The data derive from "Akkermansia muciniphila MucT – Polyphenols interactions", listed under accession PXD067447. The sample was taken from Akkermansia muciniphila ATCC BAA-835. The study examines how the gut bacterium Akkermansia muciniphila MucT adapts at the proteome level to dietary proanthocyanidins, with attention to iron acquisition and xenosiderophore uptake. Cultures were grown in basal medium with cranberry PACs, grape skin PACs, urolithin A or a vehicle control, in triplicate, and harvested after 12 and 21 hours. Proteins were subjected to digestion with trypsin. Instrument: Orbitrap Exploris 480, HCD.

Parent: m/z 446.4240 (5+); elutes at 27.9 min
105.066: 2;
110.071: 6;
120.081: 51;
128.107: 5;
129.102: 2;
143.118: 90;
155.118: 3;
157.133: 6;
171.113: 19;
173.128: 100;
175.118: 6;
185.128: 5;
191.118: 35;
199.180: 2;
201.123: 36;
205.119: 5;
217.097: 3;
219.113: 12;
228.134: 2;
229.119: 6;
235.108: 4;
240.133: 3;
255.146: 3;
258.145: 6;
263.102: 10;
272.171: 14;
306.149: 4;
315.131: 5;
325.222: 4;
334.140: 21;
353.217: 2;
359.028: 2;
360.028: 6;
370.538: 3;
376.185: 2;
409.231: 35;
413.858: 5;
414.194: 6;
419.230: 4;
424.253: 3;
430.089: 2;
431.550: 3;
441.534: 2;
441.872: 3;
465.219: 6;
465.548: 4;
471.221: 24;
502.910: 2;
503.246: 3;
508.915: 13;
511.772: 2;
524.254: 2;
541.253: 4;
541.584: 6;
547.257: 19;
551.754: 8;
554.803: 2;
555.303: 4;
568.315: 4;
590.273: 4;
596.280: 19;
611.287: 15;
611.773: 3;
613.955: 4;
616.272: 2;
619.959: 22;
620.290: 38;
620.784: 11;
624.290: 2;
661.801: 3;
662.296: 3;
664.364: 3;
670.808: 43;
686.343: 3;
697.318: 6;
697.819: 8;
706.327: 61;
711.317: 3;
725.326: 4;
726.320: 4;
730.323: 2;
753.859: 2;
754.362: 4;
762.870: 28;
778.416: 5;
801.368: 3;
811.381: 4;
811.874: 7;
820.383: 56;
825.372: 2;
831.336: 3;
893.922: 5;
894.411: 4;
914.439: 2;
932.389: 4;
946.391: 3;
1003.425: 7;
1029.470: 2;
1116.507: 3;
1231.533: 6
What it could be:
  GLSIAFDLATHRGYDSDHPR 0.99
Modified residues: none
Chemical formula: C97H146N30O31
Cleavages seen: 16 of 19
Source protein: methylmalonyl-CoA mutase (Amuc_1983, B2UNS8)
Position in protein: 103-122
Species: Akkermansia muciniphila
Neutral mass: 2227.084 Da
Explained peaks: imm H at 110.071, imm F at 120.081, a2 at 143.118, internal IA-CO at 157.133, b2 at 171.113, internal LS-CO at 173.128, y1 at 175.118, internal IA at 185.128, internal AF-CO at 191.118, internal LS at 201.123, y3²⁺ at 205.119, internal AF at 219.113, internal DL at 229.119, internal FD-CO at 235.108, b3-H2O at 240.133, y2-NH3 at 255.146, b3 at 258.145, internal FD at 263.102, y2 at 272.171, y5²⁺ at 306.149, internal AFD at 334.140, b4-H2O at 353.217, internal FDL at 376.185, y3 at 409.231, y10³⁺ at 413.858, y10³⁺ iso1 at 414.194, internal SIAF at 419.230, b5-H2O at 424.253, y12³⁺ at 471.221, y13³⁺ at 508.915, y4 at 524.254, y14³⁺ at 547.257, y9²⁺ at 551.754, y15³⁺ at 596.280, y5 at 611.287, y10-NH3²⁺ at 611.773, y16³⁺ at 619.959, y10²⁺ at 620.290, y11-H2O²⁺ at 661.801, y11-NH3²⁺ at 662.296, y11²⁺ at 670.808, y12-H2O²⁺ at 697.318, y12-NH3²⁺ at 697.819, y12²⁺ at 706.327, y6 at 726.320, y13-H2O²⁺ at 753.859, y13-NH3²⁺ at 754.362, y13²⁺ at 762.870, y14-H2O²⁺ at 811.381, y14-NH3²⁺ at 811.874, y14²⁺ at 820.383, y15²⁺ at 893.922